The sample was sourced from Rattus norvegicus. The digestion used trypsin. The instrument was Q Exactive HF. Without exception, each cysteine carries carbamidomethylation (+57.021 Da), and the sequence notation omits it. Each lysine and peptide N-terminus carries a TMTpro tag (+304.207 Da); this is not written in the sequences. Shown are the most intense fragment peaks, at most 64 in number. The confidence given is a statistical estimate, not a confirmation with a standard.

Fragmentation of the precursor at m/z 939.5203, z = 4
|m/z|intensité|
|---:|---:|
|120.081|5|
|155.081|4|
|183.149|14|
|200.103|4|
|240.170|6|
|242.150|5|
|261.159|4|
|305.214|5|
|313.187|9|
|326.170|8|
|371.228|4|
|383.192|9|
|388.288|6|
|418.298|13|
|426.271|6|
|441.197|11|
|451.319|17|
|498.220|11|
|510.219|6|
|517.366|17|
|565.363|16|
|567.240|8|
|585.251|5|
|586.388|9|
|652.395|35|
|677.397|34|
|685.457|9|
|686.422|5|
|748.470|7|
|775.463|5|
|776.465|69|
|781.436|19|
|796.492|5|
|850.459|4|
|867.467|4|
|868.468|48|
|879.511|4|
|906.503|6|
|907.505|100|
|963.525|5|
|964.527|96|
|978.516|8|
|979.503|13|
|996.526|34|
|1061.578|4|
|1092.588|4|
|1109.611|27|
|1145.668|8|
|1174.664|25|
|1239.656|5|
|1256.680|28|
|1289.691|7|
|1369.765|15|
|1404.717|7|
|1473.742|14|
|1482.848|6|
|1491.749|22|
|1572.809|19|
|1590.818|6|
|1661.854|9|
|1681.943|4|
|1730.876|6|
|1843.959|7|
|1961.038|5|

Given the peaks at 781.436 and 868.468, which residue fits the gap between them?
Observed 87.032, residue mass 87.032, matched to serine (S).

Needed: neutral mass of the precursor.
Evaluating 4 × (m/z − 1.00728) gives 3754.052 Da.

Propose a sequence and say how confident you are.
IVCVMGPIDDSVASLVIAQLLFLQSESNK (0.99)

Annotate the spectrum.
120.081: imm(F), 155.081: int GP, 200.103: int AQ, 242.150: int QL, 261.159: int LF, 305.214: whole tag, 313.187: int IAQ, 326.170: int PID, 371.228: int VASL, 383.192: int GPID, 418.298: b1+, 426.271: int IAQL, 441.197: int PIDD, 451.319: y1+, 517.366: b2+, 565.363: y2+, 652.395: y3+, 677.397: b3+, 748.470: a4+, 776.465: b4+, 781.436: y4+, 850.459: y5-H2O+, 868.468: y5+, 879.511: a5+, 907.505: b5+, 964.527: b6+, 978.516: y6-H2O+, 979.503: y6-NH3+, 996.526: y6+, 1061.578: b7+, 1092.588: y7-NH3+, 1109.611: y7+, 1174.664: b8+, 1239.656: y8-NH3+, 1256.680: y8+, 1289.691: b9+, 1369.765: y9+, 1404.717: b10+, 1473.742: b11-H2O+, 1482.848: y10+, 1491.749: b11+, 1572.809: b12-H2O+, 1590.818: b12+, 1661.854: b13+, 1681.943: y12+, 1730.876: b14-H2O+, 1843.959: b15-H2O+, 1961.038: b16+

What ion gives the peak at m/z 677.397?
That peak, m/z 677.397, is b3+: the first 3 residues (IVC), charge 1+.

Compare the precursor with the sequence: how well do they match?
Calculated m/z 939.5209 implies an error of -0.7 ppm.

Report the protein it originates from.
ATP-dependent Clp protease proteolytic subunit (Clpp, A6KQT9), residues 141 to 169.